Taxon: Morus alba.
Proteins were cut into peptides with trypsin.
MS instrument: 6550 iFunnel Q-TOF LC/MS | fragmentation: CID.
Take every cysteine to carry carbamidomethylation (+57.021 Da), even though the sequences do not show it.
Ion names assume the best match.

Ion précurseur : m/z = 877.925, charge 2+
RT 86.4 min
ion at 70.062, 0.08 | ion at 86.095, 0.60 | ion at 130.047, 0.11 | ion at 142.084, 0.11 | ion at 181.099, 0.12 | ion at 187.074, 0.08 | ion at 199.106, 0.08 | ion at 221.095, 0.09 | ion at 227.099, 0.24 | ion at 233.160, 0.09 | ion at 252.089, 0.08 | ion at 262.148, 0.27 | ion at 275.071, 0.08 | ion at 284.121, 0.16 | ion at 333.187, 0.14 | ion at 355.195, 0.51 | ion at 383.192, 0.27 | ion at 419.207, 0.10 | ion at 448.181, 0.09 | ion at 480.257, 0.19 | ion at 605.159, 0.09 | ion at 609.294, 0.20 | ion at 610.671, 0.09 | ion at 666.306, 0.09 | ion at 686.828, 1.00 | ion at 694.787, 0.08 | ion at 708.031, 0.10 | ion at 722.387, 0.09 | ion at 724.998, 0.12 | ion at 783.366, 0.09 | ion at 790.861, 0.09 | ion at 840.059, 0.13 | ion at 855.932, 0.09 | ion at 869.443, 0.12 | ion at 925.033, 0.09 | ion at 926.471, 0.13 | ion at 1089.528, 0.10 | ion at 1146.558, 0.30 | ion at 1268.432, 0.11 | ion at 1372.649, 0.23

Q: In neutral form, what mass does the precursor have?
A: M = (m/z − 1.00728) × 2 = 1753.835 Da.

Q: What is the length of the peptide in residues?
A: The peptide is 16 residues long.

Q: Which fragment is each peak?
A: 86.095 is imm. L/I, 262.148 is y(2), 284.121 is internal PEG, 333.187 is y(3), 355.195 is a(4), 383.192 is b(4), 480.257 is y(4), 609.294 is b(6), 666.306 is b(7), 686.828 is y(12)²⁺, 722.387 is y(6), 869.443 is y(7), 926.471 is y(8), 1089.528 is y(9), 1146.558 is b(11), 1372.649 is y(12)

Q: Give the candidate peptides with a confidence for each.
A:
1. [Gln->pyro-Glu]-QTGLPEGYGFIEFASR (almost certain)

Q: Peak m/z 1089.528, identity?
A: The ion y(9) accounts for m/z 1089.528: the last 9 residues (YGFIEFASR), charge 1+.

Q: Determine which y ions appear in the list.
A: y2, y3, y4, y6, y7, y8, y9 and y12.

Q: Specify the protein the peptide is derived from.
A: Polyadenylate-binding protein RBP45 (L484_017833, W9QQ20, Morus notabilis), residues 109 to 124.